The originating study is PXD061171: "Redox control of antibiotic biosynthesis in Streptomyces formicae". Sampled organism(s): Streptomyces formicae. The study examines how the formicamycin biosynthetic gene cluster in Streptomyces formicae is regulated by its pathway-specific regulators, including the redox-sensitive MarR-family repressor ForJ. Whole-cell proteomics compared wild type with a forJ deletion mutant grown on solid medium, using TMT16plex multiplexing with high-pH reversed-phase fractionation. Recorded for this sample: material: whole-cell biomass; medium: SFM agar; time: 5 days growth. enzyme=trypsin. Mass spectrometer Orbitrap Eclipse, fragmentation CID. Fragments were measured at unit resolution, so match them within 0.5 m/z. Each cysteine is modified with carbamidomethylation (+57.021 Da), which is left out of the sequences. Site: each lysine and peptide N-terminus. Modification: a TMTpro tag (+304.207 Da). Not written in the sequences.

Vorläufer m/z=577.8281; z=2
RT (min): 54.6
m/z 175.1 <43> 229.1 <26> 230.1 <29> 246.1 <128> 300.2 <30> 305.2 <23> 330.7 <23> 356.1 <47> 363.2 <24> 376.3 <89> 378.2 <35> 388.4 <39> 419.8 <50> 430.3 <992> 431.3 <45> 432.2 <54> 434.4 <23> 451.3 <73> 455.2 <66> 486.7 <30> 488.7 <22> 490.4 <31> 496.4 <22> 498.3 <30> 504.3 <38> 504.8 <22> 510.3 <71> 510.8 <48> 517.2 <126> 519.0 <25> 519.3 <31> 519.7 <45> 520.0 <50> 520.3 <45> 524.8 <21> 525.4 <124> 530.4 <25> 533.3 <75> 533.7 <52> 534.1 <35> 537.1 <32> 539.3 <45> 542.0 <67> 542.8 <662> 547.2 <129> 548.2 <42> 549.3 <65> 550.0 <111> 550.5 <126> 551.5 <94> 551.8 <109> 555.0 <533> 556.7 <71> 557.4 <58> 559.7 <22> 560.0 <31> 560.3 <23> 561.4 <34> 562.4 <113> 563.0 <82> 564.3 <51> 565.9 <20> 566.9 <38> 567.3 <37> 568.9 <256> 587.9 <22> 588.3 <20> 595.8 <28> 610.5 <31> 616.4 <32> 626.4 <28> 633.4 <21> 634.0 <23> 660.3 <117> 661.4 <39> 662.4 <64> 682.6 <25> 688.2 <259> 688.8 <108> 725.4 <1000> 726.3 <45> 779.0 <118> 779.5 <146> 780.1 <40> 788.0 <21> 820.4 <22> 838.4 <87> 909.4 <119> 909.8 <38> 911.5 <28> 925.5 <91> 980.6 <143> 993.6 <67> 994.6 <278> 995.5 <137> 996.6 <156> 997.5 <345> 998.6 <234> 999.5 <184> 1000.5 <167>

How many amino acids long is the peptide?
Residues: 8.

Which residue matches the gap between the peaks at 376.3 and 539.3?
They sit 163.0 apart, and that matches tyrosine (Y) (residue mass 163.1).

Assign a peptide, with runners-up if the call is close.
{"AYADLAAR": "very high, 99%"}

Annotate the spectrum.
y1 at 175.1, y2-NH3 at 229.1, y2 at 246.1, b1 at 376.3, y4 at 430.3, y4 13C at 431.3, b2 at 539.3, precursor-H2O 2+ at 568.9, b3 at 610.5, y6 at 616.4, b4 at 725.4, b4 13C at 726.3, y7 at 779.5, b5-H2O at 820.4, b5 at 838.4, b6 at 909.4, b7 at 980.6

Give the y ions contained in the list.
y1, y2, y4, y6 and y7.